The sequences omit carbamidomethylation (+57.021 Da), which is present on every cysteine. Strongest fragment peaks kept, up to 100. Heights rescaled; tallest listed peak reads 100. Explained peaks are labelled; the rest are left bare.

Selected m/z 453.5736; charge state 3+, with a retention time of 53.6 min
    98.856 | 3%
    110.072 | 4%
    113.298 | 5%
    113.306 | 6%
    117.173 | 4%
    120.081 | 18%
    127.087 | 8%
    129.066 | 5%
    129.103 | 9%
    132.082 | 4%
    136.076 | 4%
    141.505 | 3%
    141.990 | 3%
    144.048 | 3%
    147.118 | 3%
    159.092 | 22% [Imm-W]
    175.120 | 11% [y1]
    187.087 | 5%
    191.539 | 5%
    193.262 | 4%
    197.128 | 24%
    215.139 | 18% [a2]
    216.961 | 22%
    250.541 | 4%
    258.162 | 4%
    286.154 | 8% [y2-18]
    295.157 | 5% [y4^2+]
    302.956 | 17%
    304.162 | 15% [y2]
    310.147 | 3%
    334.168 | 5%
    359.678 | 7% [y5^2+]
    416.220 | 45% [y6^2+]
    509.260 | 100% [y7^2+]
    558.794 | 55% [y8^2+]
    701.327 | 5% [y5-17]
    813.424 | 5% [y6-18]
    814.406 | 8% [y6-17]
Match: EIVWLEREER [99%]
Molecular formula: C60H95N17O19 | Theoretical neutral mass: 1357.6990 Da | Precursor error: -0.0 ppm | Share of listed intensity explained: 63% | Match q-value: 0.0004 | Protein match: Ensconsin (MAP7, Q14244) | Protein positions: 85-94 | Taxon: Homo sapiens | Precursor neutral mass: 1357.699 Da | Residues the ladder does not order: E1-I2, R7-E8

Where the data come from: Organism(s): Homo sapiens. Conditions of this sample: strain: HEK293; material: cells; extract: FLAG immunoprecipitation. The peptides come from proteins digested with trypsin. Precursors were fragmented using HCD; instrument: Q Exactive HF.